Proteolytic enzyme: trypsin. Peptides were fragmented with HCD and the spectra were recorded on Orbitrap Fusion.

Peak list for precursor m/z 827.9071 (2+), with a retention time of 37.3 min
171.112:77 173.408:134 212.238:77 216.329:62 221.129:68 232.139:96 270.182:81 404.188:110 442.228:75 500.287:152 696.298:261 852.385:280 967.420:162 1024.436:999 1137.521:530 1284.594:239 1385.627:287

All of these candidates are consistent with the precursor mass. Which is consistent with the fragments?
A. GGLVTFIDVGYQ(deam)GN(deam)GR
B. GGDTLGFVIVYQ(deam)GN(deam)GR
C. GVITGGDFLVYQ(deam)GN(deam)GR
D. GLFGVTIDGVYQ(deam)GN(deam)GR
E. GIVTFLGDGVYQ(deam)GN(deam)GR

Option: E; peptide: GIVTFLGDGVYQ(deam)GN(deam)GR. Count of matched b and y ions: 5 for A, 3 for B, 6 for C, 6 for D and 11 for E.

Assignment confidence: 0.95
Fragment annotation: 171.112 -> b2; 232.139 -> y2; 270.182 -> b3; 404.188 -> y4; 500.287 -> b5-H2O; 696.298 -> y6; 852.385 -> y8; 967.420 -> y9; 1024.436 -> y10; 1137.521 -> y11; 1284.594 -> y12; 1385.627 -> y13